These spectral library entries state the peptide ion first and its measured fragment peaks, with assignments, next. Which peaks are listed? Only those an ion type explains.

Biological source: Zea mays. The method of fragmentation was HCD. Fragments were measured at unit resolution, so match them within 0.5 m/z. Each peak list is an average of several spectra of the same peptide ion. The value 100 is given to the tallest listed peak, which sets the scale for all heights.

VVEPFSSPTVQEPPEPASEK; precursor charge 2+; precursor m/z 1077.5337
129.17 / 7 "y1-H2O+"
147.08 / 7 "y1+"
171.24 / 11 "a2+"
199.19 / 12 "b2+"
328.23 / 12 "b3+"
363.23 / 6 "y3+"
513.28 / 7 "y5-H2O+"
531.36 / 41 "y5+"
532.40 / 9 "y5+ M+1"
647.47 / 8 "y12-H2O++"
660.46 / 6 "y6+"
728.38 / 9 "b7-H2O+"
757.55 / 18 "y7+"
854.49 / 100 "y8+"
855.48 / 56 "y8+ M+1"
914.33 / 26 "y17++"
983.68 / 16 "y9+"
1094.57 / 12 "y10-NH3+"
1095.58 / 9 "y10-NH3+ M+1"
1111.65 / 6 "y10+"
1210.73 / 7 "y11+"
1408.69 / 38 "y13+"
1409.79 / 25 "y13+ M+1"
1495.78 / 14 "y14+"
1496.83 / 8 "y14+ M+1"
1582.91 / 9 "y15+"
1583.73 / 6 "y15+ M+1"
How sure: firm

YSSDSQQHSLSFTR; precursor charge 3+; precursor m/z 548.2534
135.98 / 100 "Imm-Y"
157.17 / 7 "y1-H2O+"
175.11 / 23 "y1+"
223.11 / 30 "a2+"
233.18 / 5 "b2-H2O+"
251.10 / 11 "b2+"
276.32 / 5 "y2+"
423.34 / 6 "y3+"
424.37 / 8 "y7++"
479.41 / 14 "y8-H2O++"
510.40 / 20 "y4+"
511.39 / 5 "y4+ M+1"
595.90 / 26 "y10++"
623.47 / 15 "y5+"
644.53 / 10 "y11-H2O++"
653.43 / 12 "y11++"
693.47 / 6 "y6-NH3+"
697.03 / 41 "y12++"
710.48 / 41 "y6+"
711.51 / 10 "y6+ M+1"
731.53 / 15 "y13-H2O++"
740.54 / 32 "y13++"
847.53 / 39 "y7+"
848.56 / 11 "y7+ M+1"
975.62 / 17 "y8+"
976.59 / 6 "y8+ M+1"
How sure: firm